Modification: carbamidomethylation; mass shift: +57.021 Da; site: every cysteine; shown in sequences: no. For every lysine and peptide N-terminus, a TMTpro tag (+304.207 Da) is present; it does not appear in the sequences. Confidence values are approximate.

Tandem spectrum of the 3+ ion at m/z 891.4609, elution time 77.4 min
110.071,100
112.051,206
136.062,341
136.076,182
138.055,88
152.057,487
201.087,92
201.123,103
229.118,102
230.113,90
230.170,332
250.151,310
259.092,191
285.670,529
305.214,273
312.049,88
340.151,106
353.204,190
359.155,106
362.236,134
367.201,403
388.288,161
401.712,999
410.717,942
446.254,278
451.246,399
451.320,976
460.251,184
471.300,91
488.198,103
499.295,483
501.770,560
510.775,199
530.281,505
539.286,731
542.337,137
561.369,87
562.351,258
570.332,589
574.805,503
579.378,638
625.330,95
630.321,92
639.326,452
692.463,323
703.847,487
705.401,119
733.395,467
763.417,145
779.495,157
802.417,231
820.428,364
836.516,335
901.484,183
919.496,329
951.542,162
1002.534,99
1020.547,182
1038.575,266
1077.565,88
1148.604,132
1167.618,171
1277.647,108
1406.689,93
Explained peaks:
y(1)	451.32
y(2)	579.38
y(3)	692.46
y(4)	779.50
y(5)	836.52
y(6)	951.54
y(7)	1038.58
y(8)	1167.62
b(1)	362.24
b(2)	499.30
b(2)++	250.15
b(3)	570.33
b(3)++	285.67
b(4)	733.40
b(4)++	367.20
b(5)	820.43
b(5)++	410.72
b(6)	919.50
b(6)++	460.25
b(7)	1020.55
b(7)++	510.78
b(8)	1077.57
b(8)++	539.29
b(9)	1148.60
b(9)++	574.81
b(10)	1277.65
b(10)++	639.33
b(11)	1406.69
b(11)++	703.85
y(2)-H2O	561.37
y(2)-NH3	562.35
y(9)-NH3++	625.33
b(5)-H2O	802.42
b(5)-H2O++	401.71
b(6)-H2O	901.48
b(6)-H2O++	451.25
b(7)-H2O	1002.53
b(7)-H2O++	501.77
b(8)-H2O++	530.28
b(10)-H2O++	630.32
a(2)	471.30
a(3)	542.34
a(4)	705.40
int AE	201.09
int VT	201.12
int EV	229.12
int TGA	230.11
int EE	259.09
int TGAE	359.16
H immonium	110.07
Y immonium	136.08
whole tag	305.21
Call: GHAYSVTGAEEVESN(+0.98)GSLQK (confidence 99%)
Modifications: deamidation on N15
Elemental formula: C102[13C]14H184N26[15N]4O41
Calculated monoisotopic mass: 2671.3586 Da
Intensity explained: 86%
Bonds covered: 19 of 19
Protein: Calpain-2 catalytic subunit (CAPN2, P17655)
Position in protein: 261-280
Organism: Homo sapiens
Precursor neutral mass: 2671.361 Da

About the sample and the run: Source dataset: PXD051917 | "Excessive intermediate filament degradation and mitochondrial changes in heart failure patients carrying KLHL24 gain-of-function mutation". This one is from Homo sapiens. Protein digestion was performed with trypsin. Run on Orbitrap Exploris 480, fragmented with HCD.